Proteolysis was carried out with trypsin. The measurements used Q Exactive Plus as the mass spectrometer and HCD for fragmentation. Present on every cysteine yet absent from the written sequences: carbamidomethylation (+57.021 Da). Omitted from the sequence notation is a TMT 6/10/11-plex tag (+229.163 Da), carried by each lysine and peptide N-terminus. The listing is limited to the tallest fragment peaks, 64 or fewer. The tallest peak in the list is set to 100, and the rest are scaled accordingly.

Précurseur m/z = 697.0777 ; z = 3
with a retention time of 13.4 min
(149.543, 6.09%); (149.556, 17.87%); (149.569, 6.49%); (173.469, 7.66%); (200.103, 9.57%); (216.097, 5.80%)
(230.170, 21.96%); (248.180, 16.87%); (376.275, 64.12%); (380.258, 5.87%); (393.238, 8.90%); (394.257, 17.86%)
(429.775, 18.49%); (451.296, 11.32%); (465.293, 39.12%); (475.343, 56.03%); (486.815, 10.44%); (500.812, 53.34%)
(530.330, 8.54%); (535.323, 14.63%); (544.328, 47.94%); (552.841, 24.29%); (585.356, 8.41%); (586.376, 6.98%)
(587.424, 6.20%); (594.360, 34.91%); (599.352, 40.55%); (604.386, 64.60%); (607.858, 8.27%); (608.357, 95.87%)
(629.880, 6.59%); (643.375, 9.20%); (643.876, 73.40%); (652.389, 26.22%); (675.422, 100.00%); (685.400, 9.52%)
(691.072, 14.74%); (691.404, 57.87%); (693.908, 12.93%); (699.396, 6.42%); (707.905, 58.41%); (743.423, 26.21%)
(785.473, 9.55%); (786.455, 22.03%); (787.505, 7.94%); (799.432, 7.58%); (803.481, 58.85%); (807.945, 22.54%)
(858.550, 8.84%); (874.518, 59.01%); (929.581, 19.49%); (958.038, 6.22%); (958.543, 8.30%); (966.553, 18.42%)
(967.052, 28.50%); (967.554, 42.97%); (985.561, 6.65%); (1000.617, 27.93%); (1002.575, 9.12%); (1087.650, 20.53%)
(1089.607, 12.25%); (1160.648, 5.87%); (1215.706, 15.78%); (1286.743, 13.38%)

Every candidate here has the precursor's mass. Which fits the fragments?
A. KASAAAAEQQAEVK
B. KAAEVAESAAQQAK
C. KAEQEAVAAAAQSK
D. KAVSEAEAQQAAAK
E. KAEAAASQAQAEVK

E fits best.

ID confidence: firm
Fragment assignments:
200.10  internal-QA
216.10  internal-SQ
230.17  whole tag
376.28  y1
393.24  y5-H2O++
394.26  b3++
429.78  b4++
465.29  b5++
475.34  y2
500.81  b6++
535.32  b7-H2O++
544.33  b7++
586.38  y3-H2O
587.42  b1
599.35  b8-H2O++
604.39  y3
608.36  b8++
643.88  b9++
675.42  y4
691.07  precursor-H2O+++
691.40  precursor-NH3+++
699.40  b10-NH3++
707.91  b10++
743.42  b11++
785.47  y5-H2O
786.46  y5-NH3
787.51  b3
799.43  b12-NH3++
803.48  y5
807.95  b12++
858.55  b4
874.52  y6
929.58  b5
1000.62  b6
1002.58  y7
1087.65  b7
1089.61  y8
1160.65  y9
1215.71  b8
1286.74  b9